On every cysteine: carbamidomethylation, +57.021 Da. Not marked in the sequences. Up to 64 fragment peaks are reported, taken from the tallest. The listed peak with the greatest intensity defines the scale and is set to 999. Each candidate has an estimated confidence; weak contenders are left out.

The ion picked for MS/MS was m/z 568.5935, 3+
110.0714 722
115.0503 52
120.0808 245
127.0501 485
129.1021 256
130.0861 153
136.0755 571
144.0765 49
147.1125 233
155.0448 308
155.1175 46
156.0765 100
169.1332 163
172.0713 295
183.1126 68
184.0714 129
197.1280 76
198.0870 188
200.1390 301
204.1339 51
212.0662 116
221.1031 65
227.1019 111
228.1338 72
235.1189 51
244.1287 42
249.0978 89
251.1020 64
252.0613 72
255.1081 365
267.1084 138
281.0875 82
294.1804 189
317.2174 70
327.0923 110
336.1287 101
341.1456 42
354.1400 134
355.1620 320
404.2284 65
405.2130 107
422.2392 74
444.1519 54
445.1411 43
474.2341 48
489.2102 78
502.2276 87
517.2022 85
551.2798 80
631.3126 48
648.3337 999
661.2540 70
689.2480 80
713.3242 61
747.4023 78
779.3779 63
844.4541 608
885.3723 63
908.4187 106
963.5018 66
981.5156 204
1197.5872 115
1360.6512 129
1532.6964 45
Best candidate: GNGDYSEHPVPEQFK, 0.99
Modified residues: none | Calculated monoisotopic mass: 1702.7587 Da | Mass error: -0.0 ppm | Share of listed intensity explained: 72% | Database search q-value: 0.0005 | Measured neutral mass: 1702.759 Da
Fragment assignments: y1+ = 147.1125, y2+ = 294.1804, y3+ = 422.2392, y4+ = 551.2798, y5+ = 648.3337, y6+ = 747.4023, y7+ = 844.4541, y8+ = 981.5156, y10+ = 1197.5872, y11+ = 1360.6512, y13+ = 1532.6964, b2+ = 172.0713, y1-H2O+ = 129.1021, y1-NH3+ = 130.0861, y3-H2O+ = 404.2284, y3-NH3+ = 405.2130, y5-NH3+ = 631.3126, y8-H2O+ = 963.5018, b2-NH3+ = 155.0448, b3-NH3+ = 212.0662, b4-NH3+ = 327.0923, a2+ = 144.0765, int PV-CO = 169.1332, int PV = 197.1280, int PE = 227.1019, int HP = 235.1189, int EH-H2O = 249.0978, int YS = 251.1020, int EH = 267.1084, int SEH-H2O = 336.1287, int SEH = 354.1400, int PEQ = 355.1620, int PEQF = 502.2276, int YSEH = 517.2022, H immonium = 110.0714, F immonium = 120.0808, Y immonium = 136.0755

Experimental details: The study covers Spodoptera frugiperda and Trichoplusia ni. Sample details: strain: Sf21; material: cells; extract: tryptic peptides, high pH reversed-phase prefractionated; method: MaxQuant Andromeda peak list, HCD FTMS. Peptides were produced with trypsin as the protease. Fragment peaks have been charge-reduced to 1+ wherever their charge could be determined.